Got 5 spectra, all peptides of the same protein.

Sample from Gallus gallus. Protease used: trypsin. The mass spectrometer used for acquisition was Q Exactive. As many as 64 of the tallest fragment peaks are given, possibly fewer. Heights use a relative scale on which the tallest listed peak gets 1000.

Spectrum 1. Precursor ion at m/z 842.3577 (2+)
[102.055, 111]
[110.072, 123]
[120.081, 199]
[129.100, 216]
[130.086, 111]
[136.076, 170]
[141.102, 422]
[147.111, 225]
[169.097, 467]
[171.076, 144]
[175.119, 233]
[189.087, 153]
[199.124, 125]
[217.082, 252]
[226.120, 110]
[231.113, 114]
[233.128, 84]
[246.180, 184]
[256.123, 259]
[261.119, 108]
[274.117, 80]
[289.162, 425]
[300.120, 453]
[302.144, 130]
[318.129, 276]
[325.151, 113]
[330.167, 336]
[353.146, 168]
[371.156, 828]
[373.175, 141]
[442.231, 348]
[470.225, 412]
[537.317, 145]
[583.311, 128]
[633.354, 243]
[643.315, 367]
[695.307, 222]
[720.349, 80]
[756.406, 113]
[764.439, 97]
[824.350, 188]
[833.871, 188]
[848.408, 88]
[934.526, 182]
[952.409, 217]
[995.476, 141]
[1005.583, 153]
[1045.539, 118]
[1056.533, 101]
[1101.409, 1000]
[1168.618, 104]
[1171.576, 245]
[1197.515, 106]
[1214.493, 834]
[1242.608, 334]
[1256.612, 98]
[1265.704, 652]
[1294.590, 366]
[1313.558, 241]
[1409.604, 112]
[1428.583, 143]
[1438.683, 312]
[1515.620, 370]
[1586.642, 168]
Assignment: PASDVIC(mmts)QEYQDNR (prob. 0.99)
Labelled peaks: 102.055 E immonium; 136.076 Y immonium; 141.102 a2; 169.097 b2; 175.119 y1; 289.162 y2; 353.146 b4-H2O; 371.156 b4; 442.231 a5; 470.225 b5; 583.311 b6; 695.307 y5; 824.350 y6; 952.409 y7; 1101.409 y8; 1214.493 y9; 1313.558 y10; 1428.583 y11; 1515.620 y12

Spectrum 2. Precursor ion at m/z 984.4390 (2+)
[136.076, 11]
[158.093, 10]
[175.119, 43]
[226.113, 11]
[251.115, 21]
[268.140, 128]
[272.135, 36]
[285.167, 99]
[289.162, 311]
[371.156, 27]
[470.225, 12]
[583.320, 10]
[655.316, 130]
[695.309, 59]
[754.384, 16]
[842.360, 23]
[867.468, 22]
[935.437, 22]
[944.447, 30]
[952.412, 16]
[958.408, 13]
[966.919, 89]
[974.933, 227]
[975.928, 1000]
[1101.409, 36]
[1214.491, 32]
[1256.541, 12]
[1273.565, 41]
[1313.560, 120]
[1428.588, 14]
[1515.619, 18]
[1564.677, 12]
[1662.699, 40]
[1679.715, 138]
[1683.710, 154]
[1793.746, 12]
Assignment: QRPASDVIC(mmts)QEYQDNR (prob. 0.99)
Labelled peaks: 136.076 Y immonium; 158.093 y1-NH3; 175.119 y1; 268.140 b2-NH3; 272.135 y2-NH3; 285.167 b2; 289.162 y2; 371.156 int PASD; 470.225 int PASDV; 655.316 b6; 695.309 y5; 754.384 b7; 842.360 y14 2+; 867.468 b8; 952.412 y7; 975.928 parent-NH3 2+; 1101.409 y8; 1214.491 y9; 1256.541 b11-NH3; 1273.565 b11; 1313.560 y10; 1428.588 y11; 1515.619 y12; 1564.677 b13; 1662.699 b14-NH3; 1679.715 b14; 1683.710 y14; 1793.746 b15

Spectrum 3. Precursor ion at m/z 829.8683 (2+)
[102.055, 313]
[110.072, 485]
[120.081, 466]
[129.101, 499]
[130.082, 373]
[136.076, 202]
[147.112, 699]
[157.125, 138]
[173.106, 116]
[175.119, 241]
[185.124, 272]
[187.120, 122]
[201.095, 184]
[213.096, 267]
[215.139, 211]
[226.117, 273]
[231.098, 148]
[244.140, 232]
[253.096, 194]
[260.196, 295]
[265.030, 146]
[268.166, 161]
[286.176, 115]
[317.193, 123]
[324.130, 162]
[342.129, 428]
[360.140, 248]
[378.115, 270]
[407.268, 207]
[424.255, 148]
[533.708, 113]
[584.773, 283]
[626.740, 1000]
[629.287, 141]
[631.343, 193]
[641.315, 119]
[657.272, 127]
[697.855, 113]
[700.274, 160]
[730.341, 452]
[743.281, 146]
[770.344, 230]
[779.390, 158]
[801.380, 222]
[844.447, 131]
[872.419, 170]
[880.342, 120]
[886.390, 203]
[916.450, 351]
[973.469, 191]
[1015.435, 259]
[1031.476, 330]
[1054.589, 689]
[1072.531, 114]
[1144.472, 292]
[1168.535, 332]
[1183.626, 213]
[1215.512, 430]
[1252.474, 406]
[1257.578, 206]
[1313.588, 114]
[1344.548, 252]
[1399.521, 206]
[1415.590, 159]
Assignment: C(mmts)DLLHDHGEADFLK (prob. 0.99)
Labelled peaks: 102.055 E immonium; 110.072 H immonium; 120.081 F immonium; 129.101 y1-H2O; 147.112 y1; 260.196 y2; 265.030 b2; 324.130 int HGE; 378.115 b3; 407.268 y3; 533.708 b9 2+; 584.773 y10 2+; 626.740 b11 2+; 641.315 y11 2+; 697.855 y12 2+; 700.274 b12 2+; 743.281 b6; 779.390 y7; 880.342 b7; 916.450 y8; 1031.476 y9; 1168.535 y10; 1252.474 b11; 1399.521 b12

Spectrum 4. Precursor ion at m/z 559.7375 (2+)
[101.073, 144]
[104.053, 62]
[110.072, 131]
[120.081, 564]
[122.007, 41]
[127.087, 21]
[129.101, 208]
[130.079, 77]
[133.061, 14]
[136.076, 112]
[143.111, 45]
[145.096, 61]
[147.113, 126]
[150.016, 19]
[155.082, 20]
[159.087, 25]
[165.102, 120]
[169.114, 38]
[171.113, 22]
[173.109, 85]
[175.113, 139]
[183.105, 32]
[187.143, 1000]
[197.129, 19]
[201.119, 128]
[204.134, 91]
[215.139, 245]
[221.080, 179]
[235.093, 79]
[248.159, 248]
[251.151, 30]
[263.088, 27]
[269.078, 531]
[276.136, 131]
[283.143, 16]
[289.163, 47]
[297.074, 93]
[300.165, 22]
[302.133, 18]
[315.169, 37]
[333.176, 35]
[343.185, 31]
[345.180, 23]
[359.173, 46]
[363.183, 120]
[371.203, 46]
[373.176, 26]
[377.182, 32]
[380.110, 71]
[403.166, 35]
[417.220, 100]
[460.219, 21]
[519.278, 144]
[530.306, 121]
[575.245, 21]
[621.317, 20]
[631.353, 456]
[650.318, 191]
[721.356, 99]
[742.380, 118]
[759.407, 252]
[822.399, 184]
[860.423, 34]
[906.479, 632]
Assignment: C(mmts)FTAMGVDTK (prob. 0.99)
Labelled peaks: 104.053 M immonium; 120.081 F immonium; 122.007 a1; 129.101 y1-H2O; 147.113 y1; 248.159 y2; 269.078 a2; 297.074 b2; 345.180 y3-H2O; 359.173 int AMGV; 363.183 y3; 380.110 b3-H2O; 403.166 int MGVD; 519.278 y5; 650.318 y6; 721.356 y7; 822.399 y8

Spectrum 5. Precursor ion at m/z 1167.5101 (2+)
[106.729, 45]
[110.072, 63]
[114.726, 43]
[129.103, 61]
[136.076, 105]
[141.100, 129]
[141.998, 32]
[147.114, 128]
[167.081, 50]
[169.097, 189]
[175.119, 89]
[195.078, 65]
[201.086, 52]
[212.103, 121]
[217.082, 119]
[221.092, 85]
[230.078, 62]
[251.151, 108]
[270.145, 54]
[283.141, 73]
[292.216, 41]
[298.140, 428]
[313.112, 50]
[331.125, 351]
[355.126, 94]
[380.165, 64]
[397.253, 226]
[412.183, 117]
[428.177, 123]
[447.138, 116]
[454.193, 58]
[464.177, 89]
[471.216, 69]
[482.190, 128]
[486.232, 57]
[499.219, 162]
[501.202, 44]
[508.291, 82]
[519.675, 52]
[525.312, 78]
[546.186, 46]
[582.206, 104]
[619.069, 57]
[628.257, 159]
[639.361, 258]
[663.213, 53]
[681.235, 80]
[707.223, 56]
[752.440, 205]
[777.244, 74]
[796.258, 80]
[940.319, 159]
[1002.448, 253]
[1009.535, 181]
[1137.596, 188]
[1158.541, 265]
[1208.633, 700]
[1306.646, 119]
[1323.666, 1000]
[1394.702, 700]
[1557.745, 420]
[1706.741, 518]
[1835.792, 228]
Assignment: TDNPAEC(mmts)YAN(deam)AQEQLNQHIK (prob. 0.99)
Labelled peaks: 110.072 H immonium; 129.103 y1-H2O; 136.076 Y immonium; 141.100 int PA-CO; 147.114 y1; 169.097 int PA; 201.086 int AE; 212.103 int NP; 217.082 b2; 230.078 int DN; 251.151 int HI; 283.141 int NPA; 298.140 int PAE; 313.112 b3-H2O; 331.125 b3; 380.165 int NQH; 397.253 y3; 412.183 int NPAE; 428.177 b4; 447.138 int PAEC(mmts); 471.216 a5; 482.190 b5-NH3; 499.219 b5; 508.291 y4-NH3; 525.312 y4; 628.257 b6; 639.361 y5; 681.235 int PAEC(mmts)YA; 752.440 y6; 777.244 b7; 940.319 b8; 1002.448 y17 2+; 1009.535 y8; 1137.596 y9; 1208.633 y10; 1306.646 y11-NH3; 1323.666 y11; 1394.702 y12; 1557.745 y13; 1706.741 y14; 1835.792 y15

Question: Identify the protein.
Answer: Albumin (ALB, P19121).

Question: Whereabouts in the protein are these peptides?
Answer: QRPASDVICQEYQDNR (144-159), PASDVICQEYQDNR (146-159), TDNPAECYANAQEQLNQHIK (391-410), CDLLHDHGEADFLK (420-433), CFTAMGVDTK (515-524).

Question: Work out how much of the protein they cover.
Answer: The protein has 615 residues and they cover 60 of them (10%).